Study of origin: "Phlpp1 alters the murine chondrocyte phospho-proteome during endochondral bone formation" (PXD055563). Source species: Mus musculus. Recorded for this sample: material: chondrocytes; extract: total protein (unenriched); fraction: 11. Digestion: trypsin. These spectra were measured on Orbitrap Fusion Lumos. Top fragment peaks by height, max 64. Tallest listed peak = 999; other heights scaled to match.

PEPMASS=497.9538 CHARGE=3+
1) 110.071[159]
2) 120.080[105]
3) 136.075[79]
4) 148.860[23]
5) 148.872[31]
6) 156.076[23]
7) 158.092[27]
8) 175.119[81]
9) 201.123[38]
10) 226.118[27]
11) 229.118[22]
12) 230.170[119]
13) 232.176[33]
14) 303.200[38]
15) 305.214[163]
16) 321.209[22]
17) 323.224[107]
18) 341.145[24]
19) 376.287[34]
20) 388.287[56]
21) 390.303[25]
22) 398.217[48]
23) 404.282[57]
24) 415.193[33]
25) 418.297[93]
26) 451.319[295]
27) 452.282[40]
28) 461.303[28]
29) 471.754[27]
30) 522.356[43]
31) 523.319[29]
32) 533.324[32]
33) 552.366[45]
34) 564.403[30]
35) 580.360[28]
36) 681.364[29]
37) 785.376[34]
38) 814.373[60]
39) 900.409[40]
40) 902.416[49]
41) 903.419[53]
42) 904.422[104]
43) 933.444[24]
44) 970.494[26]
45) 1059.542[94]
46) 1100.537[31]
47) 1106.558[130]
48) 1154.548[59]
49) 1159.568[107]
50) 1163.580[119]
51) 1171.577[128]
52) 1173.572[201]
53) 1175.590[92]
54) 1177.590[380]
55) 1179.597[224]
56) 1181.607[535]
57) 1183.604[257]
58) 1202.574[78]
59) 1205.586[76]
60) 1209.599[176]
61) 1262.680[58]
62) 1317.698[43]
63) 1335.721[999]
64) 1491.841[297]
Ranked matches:
  (tmtpro)-VGLGGMEAK(tmtpro) with a sodium ion in place of a proton (+21.982 Da) (unlocalised) (low, 40%)
  (tmtpro)-FAGQDFAK(tmtpro) (very low, 5%)
  other (low, 55%)
Neutral mass: 1490.840 Da
Fragment matches (first sequence): 451.319 y1, 522.356 y2, 404.282 b1, 461.303 b2, 970.494 b7, 376.287 a1, 1491.841 parent, 305.214 cleaved tag